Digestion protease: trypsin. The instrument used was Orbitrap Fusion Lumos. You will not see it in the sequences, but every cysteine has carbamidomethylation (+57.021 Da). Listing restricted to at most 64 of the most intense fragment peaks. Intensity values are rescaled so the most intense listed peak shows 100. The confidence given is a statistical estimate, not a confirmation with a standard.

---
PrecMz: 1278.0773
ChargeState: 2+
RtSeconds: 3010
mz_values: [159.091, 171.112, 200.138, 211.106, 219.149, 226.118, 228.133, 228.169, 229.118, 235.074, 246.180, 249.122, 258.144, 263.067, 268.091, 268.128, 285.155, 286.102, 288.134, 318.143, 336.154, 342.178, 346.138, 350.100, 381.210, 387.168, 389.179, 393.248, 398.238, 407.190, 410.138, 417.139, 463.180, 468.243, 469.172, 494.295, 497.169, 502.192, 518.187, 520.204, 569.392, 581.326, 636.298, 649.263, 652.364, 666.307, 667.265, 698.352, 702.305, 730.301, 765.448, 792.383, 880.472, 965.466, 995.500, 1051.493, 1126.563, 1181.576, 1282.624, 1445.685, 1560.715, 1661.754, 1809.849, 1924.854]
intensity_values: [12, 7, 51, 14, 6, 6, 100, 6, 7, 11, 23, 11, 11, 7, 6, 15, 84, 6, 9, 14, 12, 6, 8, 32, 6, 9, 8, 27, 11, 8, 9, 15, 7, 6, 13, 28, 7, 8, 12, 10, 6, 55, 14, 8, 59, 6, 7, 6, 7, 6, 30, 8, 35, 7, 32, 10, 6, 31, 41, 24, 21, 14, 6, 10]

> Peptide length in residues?
22 residues long.

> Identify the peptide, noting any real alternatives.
{"NLGLSM[Oxidation]DFTDYTWDDIASTFVK": "99%"}

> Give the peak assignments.
228.133 (b2), 285.155 (b3), 652.364 (y6), 581.326 (y5), 200.138 (a2), 1282.624 (y11), 880.472 (y8), 350.100 (int(SM[Oxidation]D)), 995.500 (y9), 1181.576 (y10), 765.448 (y7), 494.295 (y4), 393.248 (y3), 1445.685 (y12), 246.180 (y2), 1560.715 (y13), 268.128 (b3-NH3), 417.139 (int(WDD)), 318.143 (int(STF-H2O)), 211.106 (b2-NH3), 1661.754 (y14), 159.091 (immonium W), 518.187 (int(TWDD)), 336.154 (int(STF)), 258.144 (int(GLS)), 398.238 (b4), 235.074 (int(SM[Oxidation])), 249.122 (int(FT)), 410.138 (int(M[Oxidation]DF)), 288.134 (int(TW)), 407.190 (int(ASTF)), 171.112 (int(LG)), 497.169 (int(SM[Oxidation]DF)), 229.118 (int(DI)), 463.180 (int(LSM[Oxidation]D)), 263.067 (int(M[Oxidation]D)), 730.301 (b7-NH3), 381.210 (b4-NH3), 228.169 (y2-H2O), 468.243 (b5-NH3)

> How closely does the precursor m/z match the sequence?
Compared with the calculated m/z (1278.0860), the error amounts to -6.8 ppm.

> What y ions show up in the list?
y2, y3, y4, y5, y6, y7, y8, y9, y10, y11, y12, y13 and y14.

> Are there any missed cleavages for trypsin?
Zero.

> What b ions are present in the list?
b2, b3 and b4.